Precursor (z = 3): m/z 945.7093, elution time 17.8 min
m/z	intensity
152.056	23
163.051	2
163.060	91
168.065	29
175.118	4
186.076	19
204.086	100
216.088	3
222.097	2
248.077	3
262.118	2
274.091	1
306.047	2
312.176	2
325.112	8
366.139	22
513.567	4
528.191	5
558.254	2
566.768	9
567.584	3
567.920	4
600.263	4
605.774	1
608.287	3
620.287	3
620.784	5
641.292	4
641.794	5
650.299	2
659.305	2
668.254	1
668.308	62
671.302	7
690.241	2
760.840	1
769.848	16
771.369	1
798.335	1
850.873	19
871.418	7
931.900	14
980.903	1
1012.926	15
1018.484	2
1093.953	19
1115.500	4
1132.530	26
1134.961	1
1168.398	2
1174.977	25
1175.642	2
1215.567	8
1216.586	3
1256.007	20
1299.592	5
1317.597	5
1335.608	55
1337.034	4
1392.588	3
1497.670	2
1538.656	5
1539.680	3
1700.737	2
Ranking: {"N[+1702.5813]FTVAC[+57.0215]QHR": "90%"}
Mods: an N-glycan of composition HexNAc2Hex8 on N1 and carbamidomethylation on C6 | Calculated monoisotopic mass: 2834.1057 Da | Explained intensity: 61% | Bond coverage: 6 of 8 | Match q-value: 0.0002 | Observed mass: 2834.106 Da
Marked peaks:
204.086: oxonium HexNAc
668.308: Y1(2+)
1335.608: Y1
168.065: oxonium HexNAc-2H2O
1132.530: Y0
366.139: oxonium HexHexNAc
850.873: Y3(2+)
186.076: oxonium HexNAc-H2O
769.848: Y2(2+)
1012.926: Y5(2+)
931.900: Y4(2+)
566.768: Y0(2+)
871.418: y7
671.302: y5
528.191: oxonium Hex2HexNAc
175.118: y1
567.920: Y3(3+) 13C
513.567: Y2(3+)
600.263: y4
567.584: Y3(3+)
262.118: b2
312.176: y2
1700.737: Y3
1018.484: y8

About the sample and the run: The digestion used trypsin. The technique used to fragment the peptides was HCD.